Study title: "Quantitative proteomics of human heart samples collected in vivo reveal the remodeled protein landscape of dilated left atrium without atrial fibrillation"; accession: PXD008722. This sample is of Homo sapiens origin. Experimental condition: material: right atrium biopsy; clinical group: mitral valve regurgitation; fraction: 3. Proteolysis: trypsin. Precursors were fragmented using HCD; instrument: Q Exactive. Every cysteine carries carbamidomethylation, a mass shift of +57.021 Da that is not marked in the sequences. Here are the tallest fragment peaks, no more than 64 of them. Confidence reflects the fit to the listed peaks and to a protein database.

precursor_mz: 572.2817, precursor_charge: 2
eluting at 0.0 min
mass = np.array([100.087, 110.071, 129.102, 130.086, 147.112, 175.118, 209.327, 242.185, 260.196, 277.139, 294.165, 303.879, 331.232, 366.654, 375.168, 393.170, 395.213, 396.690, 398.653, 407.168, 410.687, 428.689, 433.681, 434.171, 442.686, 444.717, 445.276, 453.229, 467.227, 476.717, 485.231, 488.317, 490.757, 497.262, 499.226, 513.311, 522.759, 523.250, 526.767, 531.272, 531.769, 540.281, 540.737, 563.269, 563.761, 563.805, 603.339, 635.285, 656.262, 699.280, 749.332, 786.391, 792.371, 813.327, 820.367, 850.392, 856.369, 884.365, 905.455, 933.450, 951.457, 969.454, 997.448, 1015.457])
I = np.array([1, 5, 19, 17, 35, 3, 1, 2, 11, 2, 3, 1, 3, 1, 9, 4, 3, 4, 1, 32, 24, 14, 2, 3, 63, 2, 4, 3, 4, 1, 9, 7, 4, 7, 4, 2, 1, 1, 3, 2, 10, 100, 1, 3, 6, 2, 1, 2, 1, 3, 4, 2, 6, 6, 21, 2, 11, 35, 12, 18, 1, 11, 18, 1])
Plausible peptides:
1) HREM[+15.9949]ENAIK | very strong
Mods: oxidation on M4
Chemical formula: C46H78N16O16S
Precursor error: -1.2 ppm
Share of listed intensity explained: 76%
Bond coverage: 5 of 8
Protein's organism: Homo sapiens
Matched peaks: 147.112 (y(1)) | 260.196 (y(2)) | 331.232 (y(3)) | 445.276 (y(4)) | 850.392 (y(7)) | 294.165 (b(2)) | 699.280 (b(5)) | 813.327 (b(6)) | 407.168 (b(6)++) | 884.365 (b(7)) | 442.686 (b(7)++) | 997.448 (b(8)) | 499.226 (b(8)++) | 129.102 (y(1)-H2O) | 130.086 (y(1)-NH3) | 242.185 (y(2)-H2O) | 786.391 (y(7)-CH4SO) | 277.139 (b(2)-NH3) | 635.285 (b(5)-CH4SO) | 749.332 (b(6)-CH4SO) | 398.653 (b(6)-NH3++) | 820.367 (b(7)-CH4SO) | 433.681 (b(7)-H2O++) | 434.171 (b(7)-NH3++) | 933.450 (b(8)-CH4SO) | 395.213 (a(3)) | 856.369 (a(7)) | 969.454 (a(8)) | 540.281 (prec-CH4SO++) | 563.269 (prec-H2O++) | 563.761 (prec-NH3++) | 110.071 (immonium H)